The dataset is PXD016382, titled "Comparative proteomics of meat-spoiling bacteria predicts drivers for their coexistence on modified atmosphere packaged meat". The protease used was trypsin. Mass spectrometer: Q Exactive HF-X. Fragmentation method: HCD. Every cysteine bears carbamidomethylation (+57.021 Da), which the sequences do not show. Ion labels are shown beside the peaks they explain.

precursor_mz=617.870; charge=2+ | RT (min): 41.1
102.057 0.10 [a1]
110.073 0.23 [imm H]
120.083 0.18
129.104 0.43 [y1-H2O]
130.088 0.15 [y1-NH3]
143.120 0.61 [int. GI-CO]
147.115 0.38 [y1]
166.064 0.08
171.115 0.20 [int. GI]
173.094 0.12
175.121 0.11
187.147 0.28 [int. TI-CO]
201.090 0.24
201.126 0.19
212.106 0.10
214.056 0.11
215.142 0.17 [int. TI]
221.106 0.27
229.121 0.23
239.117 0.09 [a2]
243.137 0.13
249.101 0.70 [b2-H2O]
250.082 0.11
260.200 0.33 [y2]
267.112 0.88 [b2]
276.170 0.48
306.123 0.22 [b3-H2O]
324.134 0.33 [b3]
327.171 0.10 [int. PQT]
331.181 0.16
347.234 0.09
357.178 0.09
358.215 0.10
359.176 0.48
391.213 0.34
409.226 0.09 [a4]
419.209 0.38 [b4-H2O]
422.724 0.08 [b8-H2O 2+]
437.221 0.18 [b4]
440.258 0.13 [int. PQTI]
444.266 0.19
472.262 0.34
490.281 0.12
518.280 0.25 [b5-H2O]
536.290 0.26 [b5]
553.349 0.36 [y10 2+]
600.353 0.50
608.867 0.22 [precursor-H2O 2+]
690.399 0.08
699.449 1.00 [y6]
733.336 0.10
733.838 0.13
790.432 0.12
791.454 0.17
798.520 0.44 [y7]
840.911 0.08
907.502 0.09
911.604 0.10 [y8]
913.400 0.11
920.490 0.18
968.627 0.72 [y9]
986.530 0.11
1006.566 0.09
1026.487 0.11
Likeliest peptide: EHGIVPQTIIK
Confidence: 99%
Also possible: none in contention
Monoisotopic mass: 1233.7081 Da
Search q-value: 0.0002
Protein match: UvrABC system protein B (uvrB, A0AAW9JXL0)
Protein positions: 581-591
Protein's organism: Carnobacterium maltaromaticum